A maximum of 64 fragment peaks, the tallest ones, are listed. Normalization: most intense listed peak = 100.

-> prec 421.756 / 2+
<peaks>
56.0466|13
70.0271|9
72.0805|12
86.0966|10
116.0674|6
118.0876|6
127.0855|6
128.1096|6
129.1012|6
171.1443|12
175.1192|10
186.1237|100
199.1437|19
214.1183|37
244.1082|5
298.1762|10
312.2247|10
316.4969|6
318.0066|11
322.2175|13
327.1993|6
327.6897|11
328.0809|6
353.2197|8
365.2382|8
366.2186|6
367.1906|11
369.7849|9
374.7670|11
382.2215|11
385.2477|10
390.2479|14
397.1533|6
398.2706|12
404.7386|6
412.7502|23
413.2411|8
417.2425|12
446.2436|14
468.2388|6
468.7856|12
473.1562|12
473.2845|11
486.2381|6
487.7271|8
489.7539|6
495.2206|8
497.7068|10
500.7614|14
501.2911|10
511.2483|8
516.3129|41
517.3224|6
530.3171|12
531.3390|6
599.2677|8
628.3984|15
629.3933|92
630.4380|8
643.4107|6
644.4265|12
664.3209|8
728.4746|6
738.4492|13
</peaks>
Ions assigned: [(175.12, "y1 +R"), (417.24, "y3 +LE"), (516.31, "y4 +V"), (629.39, "y5 +L"), (728.47, "y6 +V"), (214.12, "b2 +NV"), (327.20, "b3 +L"), (186.12, "a2"), (412.75, "precursor-18^2"), (413.24, "precursor-17^2"), (312.22, "internal-VLV"), (72.08, "imm V"), (86.10, "imm L/I")]
Peptide candidates:
1. NVLVLER | 90%
Elemental formula: C37H67N11O11
Calculated mass: 841.5022 Da
Matched intensity: 43%
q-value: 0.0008
Protein match: arsenate reductase (glutathione/glutaredoxin) (L484_022560, W9R8A9)
Protein positions: 99-105
Observed mass: 841.497 Da
Residues whose order the peaks leave open: L5-E6

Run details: The sample analysed here came from Morus alba. Sample details: material: suspension culture cells; extract: total protein, phenol extraction, tryptic digest. The proteins had been digested by trypsin. The mass spectrometer used was 6550 iFunnel Q-TOF LC/MS, with CID as the fragmentation method.